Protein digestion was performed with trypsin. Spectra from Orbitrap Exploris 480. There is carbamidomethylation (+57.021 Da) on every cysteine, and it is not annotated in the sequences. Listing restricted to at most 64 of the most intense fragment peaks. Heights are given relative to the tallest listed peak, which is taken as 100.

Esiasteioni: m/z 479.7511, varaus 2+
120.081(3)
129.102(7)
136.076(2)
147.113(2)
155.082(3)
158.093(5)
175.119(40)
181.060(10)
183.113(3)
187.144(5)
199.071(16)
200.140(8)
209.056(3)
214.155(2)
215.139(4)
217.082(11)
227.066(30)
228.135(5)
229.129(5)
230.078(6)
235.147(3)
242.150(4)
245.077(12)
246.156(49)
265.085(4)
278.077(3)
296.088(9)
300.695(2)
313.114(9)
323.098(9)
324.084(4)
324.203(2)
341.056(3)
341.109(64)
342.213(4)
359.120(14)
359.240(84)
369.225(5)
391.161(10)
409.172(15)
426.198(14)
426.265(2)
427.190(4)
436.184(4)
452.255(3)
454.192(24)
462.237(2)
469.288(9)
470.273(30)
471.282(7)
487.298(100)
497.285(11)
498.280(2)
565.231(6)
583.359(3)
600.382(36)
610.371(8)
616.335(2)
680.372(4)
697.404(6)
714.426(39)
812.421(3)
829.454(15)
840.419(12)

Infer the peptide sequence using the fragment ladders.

The precursor, m/z 479.7511 with charge state 2+, has neutral mass 957.488 Da.

From a start of water plus a proton (19.018), the y ions read from the C-terminal end:
y1 175.119: +156.101 = R
y2 246.156: +71.037 = A
y3 359.240: +113.084 = L/I
y4 487.298: +128.058 = Q
y5 600.382: +113.084 = L/I
y6 714.426: +114.044 = N
y7 829.454: +115.028 = D
MH+ - last y ion: 129.04 = E

b ions, from the N-terminus, starting at a proton (1.007):
b2 245.077: +244.070 = perhaps D + E, or M(+15.99) + P (order unknown)
b3 359.120: +114.043 = N

The matching sequence is EDNLQLAR, which has a calculated mass of 957.488 Da. The masses do not tell L from I, so that choice is not read from the ladders.

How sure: 99%
Interpreted peaks:
158.093	y1-NH3
175.119	y1
200.140	NL-CO internal
214.155	LQ-CO internal
217.082	a2
227.066	b2-H2O
228.135	NL internal
229.129	y2-NH3
230.078	DN internal
242.150	LQ internal
245.077	b2
246.156	y2
300.695	y5²⁺
341.109	b3-H2O
342.213	y3-NH3
359.120	b3
359.240	y3
454.192	b4-H2O
469.288	y4-H2O
470.273	y4-NH3
487.298	y4
583.359	y5-NH3
600.382	y5
697.404	y6-NH3
714.426	y6
812.421	y7-NH3
829.454	y7